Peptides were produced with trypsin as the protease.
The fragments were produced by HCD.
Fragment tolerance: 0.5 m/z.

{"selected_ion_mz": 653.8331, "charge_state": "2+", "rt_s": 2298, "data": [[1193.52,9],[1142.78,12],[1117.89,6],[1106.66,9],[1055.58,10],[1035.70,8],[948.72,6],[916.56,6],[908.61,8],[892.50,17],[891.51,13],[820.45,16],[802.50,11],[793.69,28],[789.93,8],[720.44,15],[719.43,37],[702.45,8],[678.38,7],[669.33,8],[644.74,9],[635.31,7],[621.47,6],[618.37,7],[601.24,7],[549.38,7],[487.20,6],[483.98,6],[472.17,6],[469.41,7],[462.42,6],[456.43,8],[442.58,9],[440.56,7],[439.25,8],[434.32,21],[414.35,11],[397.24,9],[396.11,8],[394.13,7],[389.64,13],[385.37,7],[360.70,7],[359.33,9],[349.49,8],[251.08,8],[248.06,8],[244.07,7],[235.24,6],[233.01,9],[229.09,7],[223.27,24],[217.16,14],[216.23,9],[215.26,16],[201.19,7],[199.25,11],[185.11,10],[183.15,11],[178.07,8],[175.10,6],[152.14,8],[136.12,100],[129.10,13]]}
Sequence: LSASQTSASDALR [99%]
Mods: none | Molecular formula: C52H91N17O22 | Theoretical neutral mass: 1305.6525 Da | Mass error: -0.6 ppm | Backbone bonds with an ion: 6 of 12 | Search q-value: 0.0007 | Source protein: Outer membrane protein beta-barrel domain-containing protein (DR_0972, Q9RVQ0) | Taxon: Deinococcus radiodurans
Fragment ions: 175.10 y1 | 183.15 b2-H2O | 201.19 b2 | 244.07 a3 | 359.33 y3 or b4 | 456.43 y4-H2O | 469.41 b5-H2O | 487.20 b5 | 644.74 precursor-H2O 2+ | 702.45 y7-NH3 | 719.43 y7 | 720.44 y7 isotope | 802.50 y8-H2O | 820.45 y8 | 1035.70 y10 | 1106.66 y11 | 1193.52 y12